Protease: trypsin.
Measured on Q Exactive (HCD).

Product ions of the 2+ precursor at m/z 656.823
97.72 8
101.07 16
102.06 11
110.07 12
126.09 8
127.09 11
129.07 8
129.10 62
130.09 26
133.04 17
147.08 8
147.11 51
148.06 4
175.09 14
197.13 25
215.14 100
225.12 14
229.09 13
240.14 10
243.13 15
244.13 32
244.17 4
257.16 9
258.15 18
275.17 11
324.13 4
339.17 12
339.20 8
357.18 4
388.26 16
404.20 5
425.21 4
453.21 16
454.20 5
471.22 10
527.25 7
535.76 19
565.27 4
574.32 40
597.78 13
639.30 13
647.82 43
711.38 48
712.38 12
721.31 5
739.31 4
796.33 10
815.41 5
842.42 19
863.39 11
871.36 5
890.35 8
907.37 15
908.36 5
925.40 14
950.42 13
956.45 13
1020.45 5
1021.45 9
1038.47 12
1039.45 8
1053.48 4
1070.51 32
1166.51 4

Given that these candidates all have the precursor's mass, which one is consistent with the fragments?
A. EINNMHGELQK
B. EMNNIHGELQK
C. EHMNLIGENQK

Answer: A
Matched b and y fragment ions: 17 for A, 10 for B and 4 for C.

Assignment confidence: very high, 99%
What each peak is:
mz,ion
215.14,a2
129.10,y1-H2O
147.11,y1
711.38,y6
647.82,parent-H2O^2+
574.32,y5
1070.51,y9
130.09,y1-NH3
842.42,y7
535.76,y9^2+
258.15,y2-NH3
101.07,Q immonium
388.26,y3
453.21,b4-H2O
243.13,b2
907.37,b8-H2O
225.12,b2-H2O
925.40,b8
956.45,y8
229.09,internal-NN
1038.47,b9
339.17,b3-H2O
110.07,H immonium
102.06,a1
275.17,y2
471.22,b4
796.33,b7
1021.45,b9-NH3
257.16,y2-H2O
527.25,y9-NH3^2+
908.36,b8-NH3
1020.45,b9-H2O
721.31,b6-H2O
454.20,b4-NH3
1166.51,b10
357.18,b3
739.31,b6
324.13,internal-HGE
1053.48,y9-NH3